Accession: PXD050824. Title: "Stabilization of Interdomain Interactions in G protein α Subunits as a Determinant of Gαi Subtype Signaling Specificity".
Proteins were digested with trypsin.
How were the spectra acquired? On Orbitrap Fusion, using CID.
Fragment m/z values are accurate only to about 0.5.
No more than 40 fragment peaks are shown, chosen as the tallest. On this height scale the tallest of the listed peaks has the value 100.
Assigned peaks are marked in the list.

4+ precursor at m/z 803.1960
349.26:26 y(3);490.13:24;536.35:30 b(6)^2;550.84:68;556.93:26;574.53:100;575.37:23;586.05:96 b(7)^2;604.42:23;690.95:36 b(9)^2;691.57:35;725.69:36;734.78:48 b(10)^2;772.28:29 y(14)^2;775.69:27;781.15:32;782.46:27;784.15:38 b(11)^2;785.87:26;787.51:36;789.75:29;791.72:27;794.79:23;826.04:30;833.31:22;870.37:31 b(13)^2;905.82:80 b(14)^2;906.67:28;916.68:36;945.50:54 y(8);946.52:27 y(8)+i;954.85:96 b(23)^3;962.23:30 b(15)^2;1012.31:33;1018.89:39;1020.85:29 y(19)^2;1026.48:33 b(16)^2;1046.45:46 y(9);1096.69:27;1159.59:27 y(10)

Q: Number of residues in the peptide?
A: It contains 26 residues.

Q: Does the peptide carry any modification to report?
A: Affirmative: a TMT 6/10/11-plex tag on the N-terminus and a TMT 6/10/11-plex tag on K1.

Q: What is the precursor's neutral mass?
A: Multiplying (m/z − 1.00728) by 4 gives a neutral mass of 3208.755 Da.

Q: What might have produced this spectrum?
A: (+229.16)-K(+229.16)QPTGTVPLSVTAALQLTHSQEDSSR - 0.99

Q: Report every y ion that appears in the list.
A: y3, y8, y9, y10, y14 and y19.

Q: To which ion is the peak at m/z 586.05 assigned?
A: Identity of m/z 586.05: b(7)^2 - the first 7 residues (KQPTGTV), charge 2+.